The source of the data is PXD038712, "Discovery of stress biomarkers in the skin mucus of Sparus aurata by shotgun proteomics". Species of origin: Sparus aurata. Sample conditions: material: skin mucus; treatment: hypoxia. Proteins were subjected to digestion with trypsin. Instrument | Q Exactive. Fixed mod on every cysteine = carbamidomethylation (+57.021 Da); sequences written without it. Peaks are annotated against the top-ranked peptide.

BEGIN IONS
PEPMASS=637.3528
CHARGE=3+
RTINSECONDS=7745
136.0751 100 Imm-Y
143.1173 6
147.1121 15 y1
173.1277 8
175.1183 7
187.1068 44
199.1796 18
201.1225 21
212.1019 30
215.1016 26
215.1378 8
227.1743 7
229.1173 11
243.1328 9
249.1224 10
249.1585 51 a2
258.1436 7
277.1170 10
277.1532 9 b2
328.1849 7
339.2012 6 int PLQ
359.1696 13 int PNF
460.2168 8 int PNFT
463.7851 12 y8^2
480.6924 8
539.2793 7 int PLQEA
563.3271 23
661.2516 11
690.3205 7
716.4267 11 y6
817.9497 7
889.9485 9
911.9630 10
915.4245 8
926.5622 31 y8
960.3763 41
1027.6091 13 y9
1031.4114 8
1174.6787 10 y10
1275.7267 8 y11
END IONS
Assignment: YLPNFTFTPLQEAIKK
Conf.: strong
Competing matches: none
PTMs: none; Elemental formula: C92H140N20O24; Precursor error: +0.9 ppm; Share of listed intensity explained: 45%; Backbone bonds with an ion: 7 of 15; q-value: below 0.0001; Stretches of unproven order: Y1-L2, P3-F5, P9-L10, Q11-K15